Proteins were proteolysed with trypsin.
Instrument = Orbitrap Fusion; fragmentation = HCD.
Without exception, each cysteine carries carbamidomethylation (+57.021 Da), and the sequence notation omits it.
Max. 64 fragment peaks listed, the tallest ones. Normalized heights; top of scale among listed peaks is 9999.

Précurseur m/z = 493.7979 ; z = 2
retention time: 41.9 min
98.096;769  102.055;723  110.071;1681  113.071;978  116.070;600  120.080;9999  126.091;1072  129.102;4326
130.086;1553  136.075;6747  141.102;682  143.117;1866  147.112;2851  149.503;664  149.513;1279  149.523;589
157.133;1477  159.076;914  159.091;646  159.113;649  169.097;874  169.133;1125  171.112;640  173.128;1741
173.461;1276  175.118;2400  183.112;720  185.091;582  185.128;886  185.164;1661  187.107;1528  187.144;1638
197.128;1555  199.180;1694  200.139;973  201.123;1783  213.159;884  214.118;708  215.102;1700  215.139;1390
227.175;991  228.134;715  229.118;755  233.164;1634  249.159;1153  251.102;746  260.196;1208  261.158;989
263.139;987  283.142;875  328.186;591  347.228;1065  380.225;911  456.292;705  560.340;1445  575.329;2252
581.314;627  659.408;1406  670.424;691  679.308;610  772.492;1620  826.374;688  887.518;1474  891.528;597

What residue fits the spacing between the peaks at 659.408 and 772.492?
The separation is 113.084, consistent with leucine or isoleucine (L/I) at residue mass 113.084.

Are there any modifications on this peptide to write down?
No, none.

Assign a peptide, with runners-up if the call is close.
VDLVNVSLK, probability 99%

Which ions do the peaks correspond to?
mz,ion
129.102,y1-H2O
130.086,y1-NH3
147.112,y1
187.107,a2
215.102,b2
215.139,y4-NH3 2+
260.196,y2
328.186,b3
347.228,y3
560.340,y5
659.408,y6
772.492,y7
887.518,y8

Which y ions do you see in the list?
y1, y2, y3, y5, y6, y7 and y8.

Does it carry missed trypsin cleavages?
None.

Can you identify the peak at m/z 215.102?
The identity of the m/z 215.102 peak is b2: the first 2 residues (VD), charge 1+.

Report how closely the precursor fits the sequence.
From the calculated m/z, 493.7977, an error of +0.5 ppm follows.